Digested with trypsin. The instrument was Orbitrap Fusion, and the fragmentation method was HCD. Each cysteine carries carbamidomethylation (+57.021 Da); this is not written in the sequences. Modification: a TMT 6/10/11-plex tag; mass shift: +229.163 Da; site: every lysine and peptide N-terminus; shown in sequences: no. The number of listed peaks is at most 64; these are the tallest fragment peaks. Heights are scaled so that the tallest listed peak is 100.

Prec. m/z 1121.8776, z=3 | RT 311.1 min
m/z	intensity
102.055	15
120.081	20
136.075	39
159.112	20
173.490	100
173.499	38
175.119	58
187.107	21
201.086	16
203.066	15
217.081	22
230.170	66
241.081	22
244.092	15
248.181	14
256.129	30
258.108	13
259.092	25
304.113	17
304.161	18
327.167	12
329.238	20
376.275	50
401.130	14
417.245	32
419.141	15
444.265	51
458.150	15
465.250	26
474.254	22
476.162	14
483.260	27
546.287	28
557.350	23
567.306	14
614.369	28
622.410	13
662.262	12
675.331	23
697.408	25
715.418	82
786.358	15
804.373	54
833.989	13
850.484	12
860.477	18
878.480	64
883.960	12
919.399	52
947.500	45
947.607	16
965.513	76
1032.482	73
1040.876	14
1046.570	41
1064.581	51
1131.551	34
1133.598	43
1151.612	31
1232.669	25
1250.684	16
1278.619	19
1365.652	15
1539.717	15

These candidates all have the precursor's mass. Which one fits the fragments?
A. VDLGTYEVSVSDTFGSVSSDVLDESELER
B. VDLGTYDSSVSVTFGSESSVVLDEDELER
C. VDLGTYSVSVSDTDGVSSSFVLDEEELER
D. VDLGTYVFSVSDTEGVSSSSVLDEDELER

Choose C, VDLGTYSVSVSDTDGVSSSFVLDEEELER.

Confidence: secure, 99%
Fragment assignments: 102.055 immonium E, 120.081 immonium F, 136.075 immonium Y, 159.112 internal SV-CO, 175.119 y1, 187.107 internal SV, 203.066 internal SD, 217.081 internal DT, 230.170 tag ion, 241.081 internal EE-H2O, 259.092 internal EE, 304.113 internal SDT, 304.161 y2, 329.238 b1, 417.245 y3, 419.141 internal SDTD, 444.265 b2, 546.287 y4, 557.350 b3, 614.369 b4, 675.331 y5, 697.408 b5-H2O, 715.418 b5, 786.358 y6-H2O, 804.373 y6, 850.484 a6, 860.477 b6-H2O, 878.480 b6, 919.399 y7, 947.500 b7-H2O, 965.513 b7, 1032.482 y8, 1046.570 b8-H2O, 1064.581 b8, 1131.551 y9, 1133.598 b9-H2O, 1151.612 b9, 1232.669 b10-H2O, 1250.684 b10, 1278.619 y10, 1365.652 y11, 1539.717 y13